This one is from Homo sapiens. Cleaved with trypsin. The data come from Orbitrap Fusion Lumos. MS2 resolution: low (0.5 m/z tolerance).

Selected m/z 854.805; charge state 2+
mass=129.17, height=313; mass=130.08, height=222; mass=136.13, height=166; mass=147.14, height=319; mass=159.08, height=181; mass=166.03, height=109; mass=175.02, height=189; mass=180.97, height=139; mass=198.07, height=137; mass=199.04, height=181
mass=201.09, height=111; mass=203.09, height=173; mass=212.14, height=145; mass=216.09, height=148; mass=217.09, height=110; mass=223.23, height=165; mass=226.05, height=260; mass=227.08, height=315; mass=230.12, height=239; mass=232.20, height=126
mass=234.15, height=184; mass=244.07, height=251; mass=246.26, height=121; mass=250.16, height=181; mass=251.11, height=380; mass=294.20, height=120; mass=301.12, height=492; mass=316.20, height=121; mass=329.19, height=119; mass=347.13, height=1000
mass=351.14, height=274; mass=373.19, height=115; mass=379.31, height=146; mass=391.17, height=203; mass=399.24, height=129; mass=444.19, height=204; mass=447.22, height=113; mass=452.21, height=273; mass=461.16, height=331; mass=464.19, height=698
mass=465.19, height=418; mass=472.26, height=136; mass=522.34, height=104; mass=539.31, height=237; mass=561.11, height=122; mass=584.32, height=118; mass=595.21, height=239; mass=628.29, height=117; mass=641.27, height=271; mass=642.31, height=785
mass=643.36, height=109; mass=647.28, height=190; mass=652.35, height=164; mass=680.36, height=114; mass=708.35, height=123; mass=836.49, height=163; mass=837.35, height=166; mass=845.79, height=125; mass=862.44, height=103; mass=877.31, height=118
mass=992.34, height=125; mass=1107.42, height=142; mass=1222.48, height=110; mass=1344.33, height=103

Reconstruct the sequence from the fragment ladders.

Neutral precursor mass: 1707.595 Da, from m/z 854.805 at charge 2+.

From the C-terminus, the y series, with water plus one proton (19.018) as its origin:
y1 147.14: +128.12 = K/Q
y2 250.16: +103.02 = C
y3 347.13: +96.97 = P
y4 461.16: +114.03 = N
y5 647.28: +186.12 = W
y7 877.31: +230.03 = tentatively D + D, or E + T, or M + V, order unknown
y8 992.34: +115.03 = D
y9 1107.42: +115.08 = D
y10 1222.48: +115.06 = D
MH+ - last y ion: 486.12 = a stretch of undetermined residues

The b series goes from the N-terminus, and its starting value is a proton (1.007):
b2 244.07: +243.06 = tentatively D + K/Q, or E + N, or G + W, or R + S, order unknown
b3 373.19: +129.12 = E

From b 373.19, y 1222.48 and the neutral mass: 113.94 = N

Putting the steps together: {243.06}ENDDD{230.03}WNPC(K/Q). This is not a full sequence.

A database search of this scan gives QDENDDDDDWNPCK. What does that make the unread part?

QD weighs 243.086, for the gap of 243.06.
DD weighs 230.054, for the gap of 230.03.
Its calculated mass is 1707.595 Da, and the precursor gives 1707.595.

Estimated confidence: very high
Fragment annotation: y1-18 = 129.17, y1 = 147.14, Imm-W = 159.08, a2 = 216.09, b2-18 = 226.05, b2-17 = 227.08, b2 = 244.07, y2 = 250.16, y3-18 = 329.19, y3 = 347.13, b3 = 373.19, y4-17 = 444.19, y4 = 461.16, y5 = 647.28, p-18(2+) = 845.79, y7 = 877.31, y8 = 992.34, y9 = 1107.42, y10 = 1222.48, b11-18 = 1344.33